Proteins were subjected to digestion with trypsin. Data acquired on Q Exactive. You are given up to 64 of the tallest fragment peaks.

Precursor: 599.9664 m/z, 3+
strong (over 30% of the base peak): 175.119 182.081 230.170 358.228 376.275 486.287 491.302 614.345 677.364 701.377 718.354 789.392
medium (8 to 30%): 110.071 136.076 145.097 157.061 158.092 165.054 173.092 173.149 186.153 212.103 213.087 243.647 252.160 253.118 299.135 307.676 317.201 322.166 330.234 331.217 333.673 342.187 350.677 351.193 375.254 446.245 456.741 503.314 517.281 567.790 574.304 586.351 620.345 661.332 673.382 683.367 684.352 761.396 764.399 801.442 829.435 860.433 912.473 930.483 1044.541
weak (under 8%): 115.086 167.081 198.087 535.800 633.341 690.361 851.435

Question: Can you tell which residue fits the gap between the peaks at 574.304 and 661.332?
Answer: Gap 87.028: serine (S), residue mass 87.032.

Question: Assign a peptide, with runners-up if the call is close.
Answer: [TMT6plex]-SEAGSGAASSSGEDK[TMT6plex] (confidence 99%)

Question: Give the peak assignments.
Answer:
intact tag	230.17
b1	317.20
y1	376.28
b2	446.25
y2	491.30
b3	517.28
b4	574.30
y3	620.35
a5	633.34
b5	661.33
y4	677.36
a6	690.36
b6	718.35
a7	761.40
y5	764.40
b7	789.39
y6	851.44
b8	860.43